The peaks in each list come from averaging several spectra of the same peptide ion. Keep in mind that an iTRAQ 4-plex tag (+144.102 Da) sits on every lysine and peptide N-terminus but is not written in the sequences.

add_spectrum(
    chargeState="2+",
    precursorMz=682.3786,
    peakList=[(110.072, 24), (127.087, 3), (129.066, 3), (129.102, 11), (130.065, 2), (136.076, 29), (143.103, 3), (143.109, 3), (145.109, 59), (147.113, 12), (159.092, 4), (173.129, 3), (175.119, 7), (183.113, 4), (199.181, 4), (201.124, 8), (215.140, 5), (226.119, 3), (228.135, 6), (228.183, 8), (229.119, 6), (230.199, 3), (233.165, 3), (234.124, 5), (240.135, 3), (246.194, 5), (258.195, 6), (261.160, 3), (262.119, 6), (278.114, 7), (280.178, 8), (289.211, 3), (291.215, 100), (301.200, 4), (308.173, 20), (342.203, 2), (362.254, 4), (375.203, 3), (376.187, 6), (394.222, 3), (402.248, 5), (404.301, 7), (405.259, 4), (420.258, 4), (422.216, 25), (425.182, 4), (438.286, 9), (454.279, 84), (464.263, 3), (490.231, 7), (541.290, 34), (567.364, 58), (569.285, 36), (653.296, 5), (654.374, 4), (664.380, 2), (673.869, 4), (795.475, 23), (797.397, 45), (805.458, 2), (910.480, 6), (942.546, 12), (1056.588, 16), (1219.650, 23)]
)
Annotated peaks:
136.08 imm Y
145.11 intact tag
201.12 int LD-CO
229.12 int LD
233.17 int FL-CO
234.12 int NF-CO
261.16 int FL
262.12 int NF
280.18 a1
291.22 y1
308.17 b1
342.20 int LDI
375.20 int NFL
376.19 int FLD
394.22 a2
422.22 b2
454.28 y2
490.23 int NFLD
541.29 a3
567.36 y3
569.29 b3
664.38 y4-H2O
673.87 prec-NH3²⁺
795.48 y5
797.40 b5
910.48 b6
942.55 y6
1056.59 y7
Putative peptide: YNFLDIYK (secure)
Modified residues: only the fixed ones
Molecular formula: C61[13C]6H98N12[15N]2O16
Matched intensity: 75%
Cleavages seen: 6 of 7
Source protein: High molecular weight rhoptry protein 2 (RhopH2, C0H571)
Stretches of unproven order: L4-D5

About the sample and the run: Organism(s): Plasmodium falciparum. Ions fragmented via HCD.